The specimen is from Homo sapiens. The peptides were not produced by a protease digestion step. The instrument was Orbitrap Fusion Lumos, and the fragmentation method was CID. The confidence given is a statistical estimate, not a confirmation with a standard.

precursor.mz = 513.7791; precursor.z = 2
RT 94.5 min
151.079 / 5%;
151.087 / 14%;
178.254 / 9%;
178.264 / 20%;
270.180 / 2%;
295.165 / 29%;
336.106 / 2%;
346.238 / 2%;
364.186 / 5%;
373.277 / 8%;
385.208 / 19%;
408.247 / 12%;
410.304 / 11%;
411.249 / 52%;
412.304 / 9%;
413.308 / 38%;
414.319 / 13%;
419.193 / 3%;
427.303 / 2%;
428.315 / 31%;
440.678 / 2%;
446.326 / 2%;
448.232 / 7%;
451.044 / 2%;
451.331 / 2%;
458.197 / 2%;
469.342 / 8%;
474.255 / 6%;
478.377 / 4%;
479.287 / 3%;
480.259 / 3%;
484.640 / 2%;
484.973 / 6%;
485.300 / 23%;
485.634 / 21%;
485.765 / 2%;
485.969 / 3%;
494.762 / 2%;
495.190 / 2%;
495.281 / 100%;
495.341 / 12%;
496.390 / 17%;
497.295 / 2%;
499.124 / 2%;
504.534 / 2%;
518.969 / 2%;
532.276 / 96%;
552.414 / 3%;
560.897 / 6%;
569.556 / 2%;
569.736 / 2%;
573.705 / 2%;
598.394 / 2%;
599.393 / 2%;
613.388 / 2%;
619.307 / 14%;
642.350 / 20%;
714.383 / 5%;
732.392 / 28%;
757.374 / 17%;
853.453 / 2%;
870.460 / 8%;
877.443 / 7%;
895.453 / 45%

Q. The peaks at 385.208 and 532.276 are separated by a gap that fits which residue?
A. The separation is 147.068, consistent with phenylalanine (F) at residue mass 147.068.

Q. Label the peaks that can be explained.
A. 495.28 -> y4, 532.28 -> b5, 895.45 -> b8, 295.17 -> y2, 732.39 -> b7, 642.35 -> y5, 385.21 -> b4, 757.37 -> y6, 619.31 -> b6, 408.25 -> y3, 870.46 -> y7, 877.44 -> b8-18, 714.38 -> b7-18, 364.19 -> internal SLY, 270.18 -> b3

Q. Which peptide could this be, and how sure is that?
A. GVIDFSLYL
Chance of being right: 99%
Also possible: none in contention

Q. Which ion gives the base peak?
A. m/z 495.281: y4, the last 4 residues (SLYL), charge 1+.

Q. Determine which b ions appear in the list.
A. b3, b4, b5, b6, b7 and b8.